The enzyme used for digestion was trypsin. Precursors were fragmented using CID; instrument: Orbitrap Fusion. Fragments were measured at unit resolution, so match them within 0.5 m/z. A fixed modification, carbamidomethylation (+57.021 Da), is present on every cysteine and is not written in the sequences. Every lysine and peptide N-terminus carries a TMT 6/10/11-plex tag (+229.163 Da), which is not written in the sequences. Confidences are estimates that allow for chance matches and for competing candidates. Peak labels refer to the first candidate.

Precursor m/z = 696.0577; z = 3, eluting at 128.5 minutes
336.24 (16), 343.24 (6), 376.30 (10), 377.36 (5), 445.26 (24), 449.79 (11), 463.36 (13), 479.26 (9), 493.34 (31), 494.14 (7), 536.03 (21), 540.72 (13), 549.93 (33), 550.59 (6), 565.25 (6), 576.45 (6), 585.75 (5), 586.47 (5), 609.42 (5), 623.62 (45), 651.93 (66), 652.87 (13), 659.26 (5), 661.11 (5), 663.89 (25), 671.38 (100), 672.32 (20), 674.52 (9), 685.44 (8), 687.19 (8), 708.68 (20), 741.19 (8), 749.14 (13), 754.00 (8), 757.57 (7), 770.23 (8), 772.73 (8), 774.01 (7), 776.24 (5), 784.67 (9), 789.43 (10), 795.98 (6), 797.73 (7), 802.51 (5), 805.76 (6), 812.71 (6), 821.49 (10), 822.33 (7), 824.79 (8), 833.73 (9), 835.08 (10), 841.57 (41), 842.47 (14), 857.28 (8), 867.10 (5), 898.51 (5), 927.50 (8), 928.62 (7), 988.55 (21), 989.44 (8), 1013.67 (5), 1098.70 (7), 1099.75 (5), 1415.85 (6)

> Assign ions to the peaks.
{"y(5)": 445.26, "y(7) +PE": 671.38, "y(7)++": 336.24, "y(8) +L": 784.67, "y(9) +G": 841.57, "y(10) +F": 988.55, "y(16)++": 802.51, "b(6)": 898.51, "b(6)++": 449.79, "b(7)++ +S": 493.34, "b(8) +L": 1098.70, "b(8)++": 549.93, "b(9)++ +F": 623.62, "b(10)++ +G": 651.93, "b(11) +L": 1415.85, "b(11)++": 708.68, "b(13)++ +PE": 821.49, "b(14)++ +A": 857.28, "y(7) 13C": 672.32, "y(9) 13C": 842.47, "y(10) 13C": 989.44, "b(8) 13C": 1099.75}

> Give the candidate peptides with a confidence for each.
RPSSLQSLFGLPEAAGAR (99%)